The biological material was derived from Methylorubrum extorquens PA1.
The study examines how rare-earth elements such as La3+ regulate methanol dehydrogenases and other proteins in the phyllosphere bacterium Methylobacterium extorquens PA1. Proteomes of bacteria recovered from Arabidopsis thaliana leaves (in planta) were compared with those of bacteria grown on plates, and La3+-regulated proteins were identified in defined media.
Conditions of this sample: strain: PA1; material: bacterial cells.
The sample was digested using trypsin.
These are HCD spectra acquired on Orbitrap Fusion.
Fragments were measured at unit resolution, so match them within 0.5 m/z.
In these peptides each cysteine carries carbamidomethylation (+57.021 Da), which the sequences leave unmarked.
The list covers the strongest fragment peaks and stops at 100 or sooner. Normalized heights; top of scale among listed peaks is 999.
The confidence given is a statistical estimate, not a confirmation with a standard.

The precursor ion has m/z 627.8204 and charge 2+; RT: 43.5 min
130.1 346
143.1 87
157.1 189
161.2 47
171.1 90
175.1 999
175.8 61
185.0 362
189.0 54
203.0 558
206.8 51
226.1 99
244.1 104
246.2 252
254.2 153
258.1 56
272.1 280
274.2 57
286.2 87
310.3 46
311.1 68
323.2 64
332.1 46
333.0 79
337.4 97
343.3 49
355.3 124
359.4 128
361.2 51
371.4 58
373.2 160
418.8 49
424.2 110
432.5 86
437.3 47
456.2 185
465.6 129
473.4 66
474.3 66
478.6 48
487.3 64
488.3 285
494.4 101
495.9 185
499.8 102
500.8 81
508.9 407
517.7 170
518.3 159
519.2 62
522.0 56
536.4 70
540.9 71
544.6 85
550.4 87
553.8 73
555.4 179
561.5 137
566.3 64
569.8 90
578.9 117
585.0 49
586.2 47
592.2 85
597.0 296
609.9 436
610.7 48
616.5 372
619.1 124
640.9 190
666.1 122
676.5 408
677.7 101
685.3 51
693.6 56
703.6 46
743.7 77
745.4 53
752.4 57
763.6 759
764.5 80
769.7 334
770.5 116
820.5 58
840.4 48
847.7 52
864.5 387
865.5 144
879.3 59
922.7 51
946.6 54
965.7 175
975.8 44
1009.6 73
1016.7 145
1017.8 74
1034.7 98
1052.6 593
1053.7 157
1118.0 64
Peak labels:
157.1 y1-H2O
175.1 y1 or a2
185.0 b2-H2O
203.0 b2
246.2 y2
272.1 b3-H2O
359.4 y3
373.2 b4-H2O
488.3 y4
616.5 y5
619.1 parent-H2O++
745.4 y6-H2O
763.6 y6
764.5 y6 isotope
864.5 y7
865.5 y7 isotope
879.3 b8-NH3
965.7 y8
1009.6 b9
1052.6 y9
1053.7 y9 isotope
Proposed sequence: TTSTTFQELAR (prob. 99%)
Modifications: none
Molecular formula: C53H87N15O20
Monoisotopic mass: 1253.6252 Da
Mass error: +0.8 ppm
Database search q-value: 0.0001
Source protein: 4-hydroxy-3-methylbut-2-en-1-yl diphosphate synthase (flavodoxin) (ispG, A0A2N9AUL0)
Location: 334-344
Order not shown by the fragments: A10-R11